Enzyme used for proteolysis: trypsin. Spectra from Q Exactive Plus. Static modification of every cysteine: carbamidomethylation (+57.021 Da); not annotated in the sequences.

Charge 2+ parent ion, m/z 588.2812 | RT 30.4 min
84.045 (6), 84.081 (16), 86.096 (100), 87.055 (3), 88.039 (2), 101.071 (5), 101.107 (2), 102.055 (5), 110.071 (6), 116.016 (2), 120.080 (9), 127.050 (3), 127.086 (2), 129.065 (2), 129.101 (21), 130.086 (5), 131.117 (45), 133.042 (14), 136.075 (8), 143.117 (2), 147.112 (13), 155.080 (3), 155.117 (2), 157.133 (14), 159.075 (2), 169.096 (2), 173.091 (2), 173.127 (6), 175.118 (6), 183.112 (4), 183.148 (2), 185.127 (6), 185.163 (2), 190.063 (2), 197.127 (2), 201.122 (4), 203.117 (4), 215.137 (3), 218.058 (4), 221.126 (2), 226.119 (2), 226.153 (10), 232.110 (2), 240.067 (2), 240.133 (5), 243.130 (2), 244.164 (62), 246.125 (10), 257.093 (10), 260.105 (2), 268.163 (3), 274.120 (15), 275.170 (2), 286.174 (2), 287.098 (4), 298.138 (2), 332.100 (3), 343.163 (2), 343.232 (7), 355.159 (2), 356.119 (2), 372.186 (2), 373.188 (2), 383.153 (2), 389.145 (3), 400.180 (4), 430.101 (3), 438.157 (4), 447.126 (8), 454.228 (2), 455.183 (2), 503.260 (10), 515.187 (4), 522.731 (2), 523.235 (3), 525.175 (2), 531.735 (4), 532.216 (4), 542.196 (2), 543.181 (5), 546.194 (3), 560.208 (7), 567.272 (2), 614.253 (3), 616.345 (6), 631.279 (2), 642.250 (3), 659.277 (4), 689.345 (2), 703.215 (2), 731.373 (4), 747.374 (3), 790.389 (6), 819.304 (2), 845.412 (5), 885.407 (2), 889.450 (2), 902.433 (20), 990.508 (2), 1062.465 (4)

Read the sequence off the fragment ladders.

Precursor record: m/z 588.2812 | charge 2+ | neutral mass 1174.548 Da.

Beginning at water plus a proton (19.018), read the y ions from the C-terminus:
y1 147.112: +128.094 = K
y2 244.164: +97.052 = P
y3 343.232: +99.068 = V
y4 503.260: +160.028 = C(+57.02)
y5 616.345: +113.085 = L/I
y6 731.373: +115.028 = D
y7 845.412: +114.039 = N
y8 902.433: +57.021 = G
y9 1062.465: +160.032 = C(+57.02)
Mass difference, last y ion to MH+: 113.09 = L/I

Starting from a proton (1.007), the b series reads from the N-terminus:
b2 274.120: +273.113 = perhaps C(+57.02) + L/I, or S + W (order unknown)
b ion 560.208: +286.088 = an unresolved gap

The matched sequence, LCGNDICVPK, has a theoretical mass of 1174.547 Da. Caveat: nothing in these steps tells L from I.

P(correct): 99%
Fragment matches:
y1	147.11
y2	244.16
y3	343.23
y4	503.26
y5	616.35
y6	731.37
y7	845.41
y8	902.43
y9	1062.47
y9^2	531.74
b2	274.12
b5	560.21
y1-18	129.10
y1-17	130.09
y2-18	226.15
y8-17	885.41
y9-18^2	522.73
b5-18	542.20
b5-17	543.18
a2	246.13
a5	532.22
internal CG-28	190.06
internal VP	197.13
internal CG	218.06
internal CV-28	232.11
internal CV	260.11
internal GND	287.10
internal CGN	332.10
internal ICV	373.19
internal DIC	389.15
internal GNDI	400.18
internal CGND	447.13
imm K-17	84.08
imm L/I	86.10
imm N	87.06
imm D	88.04
imm K	101.11
imm C(cam)	133.04